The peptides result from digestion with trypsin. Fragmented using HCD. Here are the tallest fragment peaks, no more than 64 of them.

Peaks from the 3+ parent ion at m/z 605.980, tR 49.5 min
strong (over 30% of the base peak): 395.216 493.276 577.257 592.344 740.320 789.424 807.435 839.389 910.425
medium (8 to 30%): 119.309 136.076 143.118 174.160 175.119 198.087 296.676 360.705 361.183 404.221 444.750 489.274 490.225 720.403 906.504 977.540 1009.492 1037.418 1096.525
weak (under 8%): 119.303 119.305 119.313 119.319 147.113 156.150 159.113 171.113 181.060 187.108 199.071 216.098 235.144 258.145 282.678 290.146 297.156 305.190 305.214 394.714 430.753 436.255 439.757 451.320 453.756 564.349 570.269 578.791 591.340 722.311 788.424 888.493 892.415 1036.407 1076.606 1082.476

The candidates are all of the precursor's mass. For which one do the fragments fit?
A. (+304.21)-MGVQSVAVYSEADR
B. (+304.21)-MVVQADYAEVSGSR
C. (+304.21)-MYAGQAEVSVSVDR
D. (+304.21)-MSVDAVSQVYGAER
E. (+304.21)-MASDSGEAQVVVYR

Select A ((+304.21)-MGVQSVAVYSEADR).

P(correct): 99%
Fragment ions: y8 910.425 | y6 740.320 | b3 592.344 | y7 839.389 | b5-H2O 789.424 | y5 577.257 | b2 493.276 | b5 807.435 | b4 720.403 | y1 175.119 | internal QS-H2O 198.087 | b7 977.540 | imm Y 136.076 | y10 1096.525 | y3 361.183 | y4 490.225 | y9 1009.492 | b6 906.504 | internal VA-CO 143.118 | internal SV-CO 159.113 | a3 564.349 | b1 436.255 | internal VA 171.113 | b8 1076.606 | internal SV 187.108 | y6-H2O 722.311 | b6-H2O 888.493 | intact tag 305.214 | y8-H2O 892.415 | internal SVA 258.145 | y2 290.146 | internal QS 216.098